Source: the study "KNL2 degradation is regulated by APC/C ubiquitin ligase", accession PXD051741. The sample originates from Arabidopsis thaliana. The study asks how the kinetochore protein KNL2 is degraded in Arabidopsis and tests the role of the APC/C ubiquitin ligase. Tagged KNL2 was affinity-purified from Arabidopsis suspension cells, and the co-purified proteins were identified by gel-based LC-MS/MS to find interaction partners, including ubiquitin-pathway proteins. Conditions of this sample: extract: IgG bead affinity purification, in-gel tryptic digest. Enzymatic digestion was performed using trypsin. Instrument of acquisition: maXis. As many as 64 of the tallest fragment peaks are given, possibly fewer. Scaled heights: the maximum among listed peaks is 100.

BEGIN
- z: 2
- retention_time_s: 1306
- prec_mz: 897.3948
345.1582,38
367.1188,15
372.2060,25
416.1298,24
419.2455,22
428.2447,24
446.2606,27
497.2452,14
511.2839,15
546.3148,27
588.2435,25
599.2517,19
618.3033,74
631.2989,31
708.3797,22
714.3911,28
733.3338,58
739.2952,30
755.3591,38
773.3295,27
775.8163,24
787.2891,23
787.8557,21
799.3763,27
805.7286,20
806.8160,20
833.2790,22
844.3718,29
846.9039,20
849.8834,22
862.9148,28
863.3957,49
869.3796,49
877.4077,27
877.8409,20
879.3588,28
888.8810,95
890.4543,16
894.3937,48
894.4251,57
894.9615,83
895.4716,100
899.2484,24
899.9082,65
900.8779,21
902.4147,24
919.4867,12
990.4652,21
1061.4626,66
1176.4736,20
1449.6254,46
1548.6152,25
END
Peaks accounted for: 345.1582 b3 | 428.2447 y4-H2O | 446.2606 y4 | 588.2435 b5 | 618.3033 y6 | 733.3338 y7 | 739.2952 b13(2+) | 787.2891 b7-NH3 | 844.3718 y8-H2O | 888.8810 p-NH3(2+) | 990.4652 y9 | 1061.4626 b9 | 1176.4736 b10 | 1449.6254 y13 | 1548.6152 b14
Suggested sequence: C[Carbamidomethyl]ALNEDTKEN[Deamidated]GDEAVK
Probability correct: 99%
Precursor error: -1.9 ppm
Cleavages seen: 8 of 15
Measured neutral mass: 1792.775 Da
Order not fixed by the main ion series: C1-L3, N4-E5, D6-T7, K8-E9, G11-D12, V15-K16